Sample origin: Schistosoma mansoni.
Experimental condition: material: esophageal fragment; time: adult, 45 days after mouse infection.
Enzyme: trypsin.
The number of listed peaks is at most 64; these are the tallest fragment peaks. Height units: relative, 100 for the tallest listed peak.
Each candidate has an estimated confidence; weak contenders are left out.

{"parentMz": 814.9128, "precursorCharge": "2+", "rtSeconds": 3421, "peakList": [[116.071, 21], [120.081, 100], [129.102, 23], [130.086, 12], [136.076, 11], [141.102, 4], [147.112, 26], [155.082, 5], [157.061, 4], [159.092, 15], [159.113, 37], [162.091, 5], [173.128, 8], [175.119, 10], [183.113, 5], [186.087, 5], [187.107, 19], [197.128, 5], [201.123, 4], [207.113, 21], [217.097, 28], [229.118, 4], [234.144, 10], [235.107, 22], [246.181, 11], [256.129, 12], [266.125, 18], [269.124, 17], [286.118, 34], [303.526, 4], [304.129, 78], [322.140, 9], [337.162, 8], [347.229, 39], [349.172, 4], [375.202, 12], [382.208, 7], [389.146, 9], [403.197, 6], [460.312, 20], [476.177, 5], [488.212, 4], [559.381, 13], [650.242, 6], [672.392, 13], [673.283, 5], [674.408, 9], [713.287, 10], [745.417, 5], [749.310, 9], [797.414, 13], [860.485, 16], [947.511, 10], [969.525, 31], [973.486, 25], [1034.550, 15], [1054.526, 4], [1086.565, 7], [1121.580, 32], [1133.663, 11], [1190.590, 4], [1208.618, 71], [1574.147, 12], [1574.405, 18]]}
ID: FSSVSSSSWDVITVK (confidence 99%)
Modified residues: none | Elemental formula: C73H113N17O25 | Species: Schistosoma mansoni | Measured neutral mass: 1627.811 Da
Fragment matches: 147.112 (y1); 246.181 (y2); 347.229 (y3); 460.312 (y4); 559.381 (y5); 674.408 (y6); 860.485 (y7); 947.511 (y8); 1034.550 (y9); 1121.580 (y10); 1208.618 (y11); 235.107 (b2); 322.140 (b3); 129.102 (y1-H2O); 130.086 (y1-NH3); 217.097 (b2-H2O); 304.129 (b3-H2O); 403.197 (b4-H2O); 207.113 (a2); 159.113 (internal SV-CO); 173.128 (internal TV-CO); 183.113 (internal TV-H2O); 187.107 (internal SV); 201.123 (internal TV); 389.146 (internal SWD); 476.177 (internal SSWD); 488.212 (internal SWDV); 120.081 (immonium F); 159.092 (immonium W)